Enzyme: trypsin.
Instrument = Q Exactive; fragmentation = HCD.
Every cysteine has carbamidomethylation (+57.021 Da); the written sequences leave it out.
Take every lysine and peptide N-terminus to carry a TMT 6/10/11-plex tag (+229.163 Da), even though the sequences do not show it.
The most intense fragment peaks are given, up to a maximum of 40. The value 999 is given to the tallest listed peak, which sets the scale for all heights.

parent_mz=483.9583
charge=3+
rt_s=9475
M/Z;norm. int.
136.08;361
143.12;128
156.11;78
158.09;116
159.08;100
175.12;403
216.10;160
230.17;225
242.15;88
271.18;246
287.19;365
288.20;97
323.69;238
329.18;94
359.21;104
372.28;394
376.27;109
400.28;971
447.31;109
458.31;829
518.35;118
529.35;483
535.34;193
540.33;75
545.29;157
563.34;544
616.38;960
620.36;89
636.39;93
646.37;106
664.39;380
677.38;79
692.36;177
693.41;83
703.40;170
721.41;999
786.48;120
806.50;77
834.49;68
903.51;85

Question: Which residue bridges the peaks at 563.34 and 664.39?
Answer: For a gap of 101.05, the match is threonine (T), with residue mass 101.05.

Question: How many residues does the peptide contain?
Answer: A total of 12 residues.

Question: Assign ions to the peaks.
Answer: y1 +R = 175.12, y2 +L = 288.20, y4 +GL = 458.31, y5 +A = 529.35, y6 +S = 616.38, y8 +GL = 786.48, b1 +G = 287.19, b2 +I = 400.28, b3 +Y = 563.34, b4 +T = 664.39, b5 +G = 721.41, b6 +L = 834.49, y1-NH3 = 158.09, y2-NH3 = 271.18, b4-H2O = 646.37, b5-H2O = 703.40, b7-H2O = 903.51, a2 = 372.28, a3 = 535.34, a4 = 636.39, a5 = 693.41, a6 = 806.50, TG internal = 159.08, SAG internal = 216.10, AGL internal = 242.15, GLSA internal = 329.18, imm Y = 136.08, intact tag = 230.17

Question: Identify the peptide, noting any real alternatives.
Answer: {"GIYTGLSAGLLR": "99%"}

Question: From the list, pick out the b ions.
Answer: b1, b2, b3, b4, b5 and b6.